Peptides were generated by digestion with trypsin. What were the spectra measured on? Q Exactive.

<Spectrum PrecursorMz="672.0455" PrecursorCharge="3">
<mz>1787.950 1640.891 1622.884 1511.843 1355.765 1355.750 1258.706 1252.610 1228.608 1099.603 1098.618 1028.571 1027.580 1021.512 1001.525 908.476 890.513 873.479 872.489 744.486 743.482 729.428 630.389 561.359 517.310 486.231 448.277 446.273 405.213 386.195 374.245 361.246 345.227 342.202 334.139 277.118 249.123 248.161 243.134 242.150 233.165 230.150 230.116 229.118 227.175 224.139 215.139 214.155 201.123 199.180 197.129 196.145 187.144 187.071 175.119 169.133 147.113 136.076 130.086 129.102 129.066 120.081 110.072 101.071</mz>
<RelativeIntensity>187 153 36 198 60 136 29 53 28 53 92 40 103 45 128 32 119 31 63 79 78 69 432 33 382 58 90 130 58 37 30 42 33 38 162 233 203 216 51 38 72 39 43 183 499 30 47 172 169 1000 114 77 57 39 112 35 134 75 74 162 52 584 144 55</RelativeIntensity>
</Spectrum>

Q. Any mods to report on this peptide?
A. Modifications to report: none.

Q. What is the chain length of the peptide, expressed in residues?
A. Length: 19 residues.

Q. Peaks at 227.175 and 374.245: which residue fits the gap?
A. The spacing comes out at 147.070. That corresponds to phenylalanine (F), residue mass 147.068.

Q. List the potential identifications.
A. LLFEGVSGLAHSELLSLTK (prob. 99%)

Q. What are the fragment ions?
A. immonium H = 110.07 | immonium F = 120.08 | y1-H2O = 129.10 | y1-NH3 = 130.09 | y1 = 147.11 | int(EG) = 187.07 | int(LT-CO) = 187.14 | int(LT-H2O) = 197.13 | a2 = 199.18 | int(LS) = 201.12 | int(LT) = 215.14 | b2 = 227.18 | y2-H2O = 230.15 | int(GLA) = 242.15 | int(EL) = 243.13 | y2 = 248.16 | int(FE-CO) = 249.12 | int(FE) = 277.12 | int(FEG) = 334.14 | y3 = 361.25 | b3 = 374.25 | y4 = 448.28 | y5 = 561.36 | y8 = 890.51 | y9 = 1027.58 | y10 = 1098.62 | y13 = 1355.75 | y15 = 1511.84 | y16-H2O = 1622.88 | y16 = 1640.89 | y17 = 1787.95

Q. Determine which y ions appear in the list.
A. y1, y2, y3, y4, y5, y8, y9, y10, y13, y15, y16 and y17.

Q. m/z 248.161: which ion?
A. The annotation at m/z 248.161 is y2, which stands for the last 2 residues (TK), charge 1+.

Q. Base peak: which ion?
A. The peak at m/z 199.180 belongs to a2, i.e. the first 2 residues (LL), charge 1+, minus CO.

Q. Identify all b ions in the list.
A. b2 and b3.